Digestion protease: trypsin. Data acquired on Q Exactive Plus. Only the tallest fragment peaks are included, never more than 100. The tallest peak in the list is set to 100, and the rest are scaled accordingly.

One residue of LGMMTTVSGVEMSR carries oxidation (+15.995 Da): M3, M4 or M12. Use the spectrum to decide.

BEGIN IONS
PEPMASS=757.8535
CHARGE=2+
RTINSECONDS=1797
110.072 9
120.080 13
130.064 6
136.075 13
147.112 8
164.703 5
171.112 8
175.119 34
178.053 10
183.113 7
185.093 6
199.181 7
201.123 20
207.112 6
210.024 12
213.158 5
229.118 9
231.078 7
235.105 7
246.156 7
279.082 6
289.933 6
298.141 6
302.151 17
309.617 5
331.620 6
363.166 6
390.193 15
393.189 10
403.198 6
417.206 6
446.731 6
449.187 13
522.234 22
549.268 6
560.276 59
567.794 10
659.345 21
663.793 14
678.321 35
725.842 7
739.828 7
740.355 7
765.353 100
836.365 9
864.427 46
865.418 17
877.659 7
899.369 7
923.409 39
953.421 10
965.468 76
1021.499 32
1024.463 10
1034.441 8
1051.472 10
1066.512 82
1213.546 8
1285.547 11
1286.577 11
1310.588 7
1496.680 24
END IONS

The site of modification is M4; the peptide is LGMM(ox)TTVSGVEMSR. b3+ at 302.151 and y11+ at 1213.546: consistent with M4, not with M3. Looking at y7+ at 765.353, y9+ at 965.468 and y10+ at 1066.512, the match is with M4, not with M12.

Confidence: almost certain
Explained peaks: {"171.112": "b2+", "175.119": "y1+", "183.113": "internal TV-H2O", "201.123": "internal TV", "229.118": "internal VE", "279.082": "internal MM(ox)", "302.151": "b3+", "393.189": "y3+", "449.187": "b4+", "522.234": "y4+", "663.793": "y12-H2O++", "678.321": "y6+", "765.353": "y7+", "864.427": "y8+", "965.468": "y9+", "1066.512": "y10+", "1213.546": "y11+"}